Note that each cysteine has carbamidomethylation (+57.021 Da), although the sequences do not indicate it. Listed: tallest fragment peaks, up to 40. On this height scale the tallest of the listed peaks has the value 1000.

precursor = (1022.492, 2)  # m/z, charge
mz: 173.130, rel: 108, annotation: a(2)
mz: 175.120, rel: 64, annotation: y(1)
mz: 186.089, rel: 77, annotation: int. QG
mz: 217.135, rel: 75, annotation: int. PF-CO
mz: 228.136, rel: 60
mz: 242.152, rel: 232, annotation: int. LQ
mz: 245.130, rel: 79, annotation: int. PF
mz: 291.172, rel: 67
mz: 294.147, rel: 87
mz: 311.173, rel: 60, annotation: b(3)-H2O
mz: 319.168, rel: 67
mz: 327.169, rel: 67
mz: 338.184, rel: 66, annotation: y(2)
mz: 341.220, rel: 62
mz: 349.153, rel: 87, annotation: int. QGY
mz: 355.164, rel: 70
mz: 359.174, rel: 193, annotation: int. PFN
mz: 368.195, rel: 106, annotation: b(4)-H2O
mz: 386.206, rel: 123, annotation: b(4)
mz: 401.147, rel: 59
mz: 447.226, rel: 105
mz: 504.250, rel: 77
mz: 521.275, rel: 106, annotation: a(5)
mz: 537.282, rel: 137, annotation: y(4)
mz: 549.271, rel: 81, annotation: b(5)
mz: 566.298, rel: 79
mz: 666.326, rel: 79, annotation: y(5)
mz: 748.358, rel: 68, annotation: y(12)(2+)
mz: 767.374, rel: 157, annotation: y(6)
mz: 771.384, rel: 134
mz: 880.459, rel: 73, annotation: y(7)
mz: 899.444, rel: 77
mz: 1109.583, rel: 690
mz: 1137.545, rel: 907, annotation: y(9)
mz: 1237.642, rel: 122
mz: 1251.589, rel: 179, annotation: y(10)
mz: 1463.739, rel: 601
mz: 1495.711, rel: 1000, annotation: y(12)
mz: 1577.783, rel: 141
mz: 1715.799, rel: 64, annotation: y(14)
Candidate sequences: {"SLQGYPFNPCLTEAQYR": 0.99}
PTMs: only the fixed ones
Molecular formula: C91H134N24O28S
Calculated mass: 2042.9520 Da
Explained intensity: 62%
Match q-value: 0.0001
Source protein: Arginine kinase (A0A4D5RY41)
Position in protein: 130-146
Protein's organism: Ixodes scapularis
Order not shown by the fragments: S1-Q3, P6-F7, P9-C10, A14-Q15

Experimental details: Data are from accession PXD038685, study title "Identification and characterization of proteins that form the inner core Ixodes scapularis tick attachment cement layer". The study's record names Ixodes scapularis and Oryctolagus cuniculus. Recorded for this sample: extract: urea protein extract, trypsin digest. The enzyme used for digestion was trypsin. Data acquired on Q Exactive HF.